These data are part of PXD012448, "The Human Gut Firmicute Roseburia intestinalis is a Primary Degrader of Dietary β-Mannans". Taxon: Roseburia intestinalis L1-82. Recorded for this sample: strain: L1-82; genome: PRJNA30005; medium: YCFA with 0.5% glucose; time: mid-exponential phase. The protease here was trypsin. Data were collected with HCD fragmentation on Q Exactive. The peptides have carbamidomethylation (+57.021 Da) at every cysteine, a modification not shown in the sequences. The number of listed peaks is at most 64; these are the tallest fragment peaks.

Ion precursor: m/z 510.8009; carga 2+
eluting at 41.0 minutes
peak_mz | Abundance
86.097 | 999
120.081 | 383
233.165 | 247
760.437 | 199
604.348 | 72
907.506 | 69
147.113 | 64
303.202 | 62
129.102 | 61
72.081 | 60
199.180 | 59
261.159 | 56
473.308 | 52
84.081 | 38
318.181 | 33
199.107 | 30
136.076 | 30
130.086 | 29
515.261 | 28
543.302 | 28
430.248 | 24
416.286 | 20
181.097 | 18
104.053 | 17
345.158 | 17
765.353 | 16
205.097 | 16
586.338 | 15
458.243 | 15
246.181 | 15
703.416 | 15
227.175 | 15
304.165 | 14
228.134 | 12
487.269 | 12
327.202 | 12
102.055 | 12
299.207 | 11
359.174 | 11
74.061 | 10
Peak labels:
y(1)	147.113
y(2)	246.181
y(3)	303.202
y(4)	416.286
y(5)	473.308
y(6)	604.348
y(7)	703.416
y(8)	760.437
y(9)	907.506
b(2)	261.159
b(3)	318.181
y(1)-H2O	129.102
y(1)-NH3	130.086
a(2)	233.165
int FG	205.097
int GLG	228.134
int FGV	304.165
int GLGV	327.202
int GVMG	345.158
int MGLG	359.174
immonium V	72.081
immonium K-NH3	84.081
immonium L/I	86.097
immonium M	104.053
immonium F	120.081
Possible identities:
1) IFGVMGLGVK [secure]
Monoisotopic mass: 1019.5838 Da
Mass error: +3.4 ppm
Share of listed intensity explained: 89%
Backbone bonds with an ion: 9 of 9
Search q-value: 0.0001
Residues whose order the peaks leave open: none